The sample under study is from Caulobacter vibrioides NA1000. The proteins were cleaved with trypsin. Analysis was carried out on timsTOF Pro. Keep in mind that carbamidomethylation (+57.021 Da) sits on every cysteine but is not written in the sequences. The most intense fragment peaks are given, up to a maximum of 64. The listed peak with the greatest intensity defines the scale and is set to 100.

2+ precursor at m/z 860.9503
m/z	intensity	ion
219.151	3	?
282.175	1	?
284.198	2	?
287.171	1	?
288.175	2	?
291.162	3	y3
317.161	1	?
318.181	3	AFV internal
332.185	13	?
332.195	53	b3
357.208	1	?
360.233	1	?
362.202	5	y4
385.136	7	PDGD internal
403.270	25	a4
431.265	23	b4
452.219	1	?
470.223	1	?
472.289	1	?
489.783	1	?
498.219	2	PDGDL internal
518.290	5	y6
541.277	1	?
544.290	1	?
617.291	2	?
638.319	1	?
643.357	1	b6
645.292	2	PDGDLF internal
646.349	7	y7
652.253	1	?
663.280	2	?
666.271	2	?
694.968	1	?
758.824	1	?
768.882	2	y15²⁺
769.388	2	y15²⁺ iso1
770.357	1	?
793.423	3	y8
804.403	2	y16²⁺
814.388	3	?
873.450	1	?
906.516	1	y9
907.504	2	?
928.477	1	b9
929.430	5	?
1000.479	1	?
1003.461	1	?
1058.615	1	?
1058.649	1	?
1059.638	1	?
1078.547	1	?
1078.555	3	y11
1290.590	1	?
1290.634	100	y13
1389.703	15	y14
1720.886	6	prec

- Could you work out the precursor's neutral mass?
  The value is 1719.886 Da, the product of (m/z − 1.00728) and 2.

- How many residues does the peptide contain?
  The peptide has 17 residues.

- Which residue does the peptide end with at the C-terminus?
  Lysine, i.e. K.

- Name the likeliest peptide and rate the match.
  IAFVPDGDLFQGVASGK (confidence 0.99)